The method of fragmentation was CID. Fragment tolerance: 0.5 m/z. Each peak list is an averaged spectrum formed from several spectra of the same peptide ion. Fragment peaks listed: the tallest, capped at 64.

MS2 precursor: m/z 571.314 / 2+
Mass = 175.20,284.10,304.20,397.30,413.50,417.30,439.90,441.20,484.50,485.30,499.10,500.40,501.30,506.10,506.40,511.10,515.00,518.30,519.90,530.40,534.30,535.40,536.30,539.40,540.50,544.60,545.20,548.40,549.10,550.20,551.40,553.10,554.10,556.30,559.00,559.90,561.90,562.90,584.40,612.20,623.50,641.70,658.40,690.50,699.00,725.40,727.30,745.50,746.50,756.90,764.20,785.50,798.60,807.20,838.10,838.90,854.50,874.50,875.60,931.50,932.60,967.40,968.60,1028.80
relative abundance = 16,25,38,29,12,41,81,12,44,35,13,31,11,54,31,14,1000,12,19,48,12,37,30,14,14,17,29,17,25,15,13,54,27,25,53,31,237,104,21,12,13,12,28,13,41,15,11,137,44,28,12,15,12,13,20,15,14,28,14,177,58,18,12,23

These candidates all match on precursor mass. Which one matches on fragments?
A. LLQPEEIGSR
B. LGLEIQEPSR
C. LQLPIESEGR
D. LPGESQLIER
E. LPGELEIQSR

Option D: LPGESQLIER. The b and y ion matches total 5 for A, 6 for B, 5 for C, 16 for D and 8 for E.

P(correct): 0.99
Ion assignments: [(304.20, "y2 +ER"), (417.30, "y3 +I"), (530.40, "y4 +L"), (658.40, "y5 +Q"), (745.50, "y6 +S"), (874.50, "y7 +E"), (931.50, "y8 +G"), (515.00, "y9++ +P"), (397.30, "b4"), (584.40, "a6"), (561.90, "prec-H2O++"), (746.50, "y6 iso1"), (875.60, "y7 iso1"), (932.60, "y8 iso1")]